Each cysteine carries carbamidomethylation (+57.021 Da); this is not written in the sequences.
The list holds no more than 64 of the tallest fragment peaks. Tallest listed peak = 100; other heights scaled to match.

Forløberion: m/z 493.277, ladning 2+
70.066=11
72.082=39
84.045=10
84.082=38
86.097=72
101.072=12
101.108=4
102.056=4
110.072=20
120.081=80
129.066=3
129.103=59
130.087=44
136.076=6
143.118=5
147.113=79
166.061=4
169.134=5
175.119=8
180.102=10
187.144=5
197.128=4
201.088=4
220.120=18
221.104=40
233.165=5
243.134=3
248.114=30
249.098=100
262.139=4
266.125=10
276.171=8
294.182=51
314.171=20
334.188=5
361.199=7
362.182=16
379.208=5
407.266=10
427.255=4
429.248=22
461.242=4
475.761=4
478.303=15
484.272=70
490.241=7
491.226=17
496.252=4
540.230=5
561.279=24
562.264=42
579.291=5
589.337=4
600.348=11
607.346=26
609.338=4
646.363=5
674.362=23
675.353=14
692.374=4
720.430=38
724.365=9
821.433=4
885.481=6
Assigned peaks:
* 84.045 = Imm-E-18
* 84.082 = Imm-K-17
* 86.097 = Imm-L/I
* 101.072 = a1
* 101.108 = Imm-K
* 102.056 = Imm-E
* 110.072 = Imm-H
* 120.081 = Imm-F
* 129.103 = y1-18
* 130.087 = y1-17
* 147.113 = y1
* 201.088 = internal EA
* 243.134 = internal IE
* 248.114 = b2-18
* 249.098 = b2-17
* 266.125 = b2
* 276.171 = y2-18
* 294.182 = y2
* 314.171 = internal IEA
* 361.199 = b3-18
* 362.182 = b3-17
* 379.208 = b3
* 407.266 = y3
* 427.255 = internal IEAL
* 429.248 = y7^2+
* 461.242 = internal EALF
* 478.303 = y4
* 484.272 = prec-18^2+
* 490.241 = b4-18
* 491.226 = b4-17
* 561.279 = b5-18
* 562.264 = b5-17
* 579.291 = b5
* 589.337 = y5-18
* 607.346 = y5
* 674.362 = b6-18
* 675.353 = b6-17
* 692.374 = b6
* 720.430 = y6
* 821.433 = b7-18
Best candidate: QHIEALFK
Assignment confidence: confident, 99%
Not ruled out: none in contention
Modified residues: none
Chemical formula: C46H72N12O12
Matched intensity: 82%
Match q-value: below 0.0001
Order not fixed by the main ion series: none

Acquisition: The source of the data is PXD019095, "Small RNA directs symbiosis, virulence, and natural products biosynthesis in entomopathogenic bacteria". The analysed material came from Photorhabdus laumondii. The protein sample was treated with trypsin for digestion. The spectra were recorded on Q Exactive.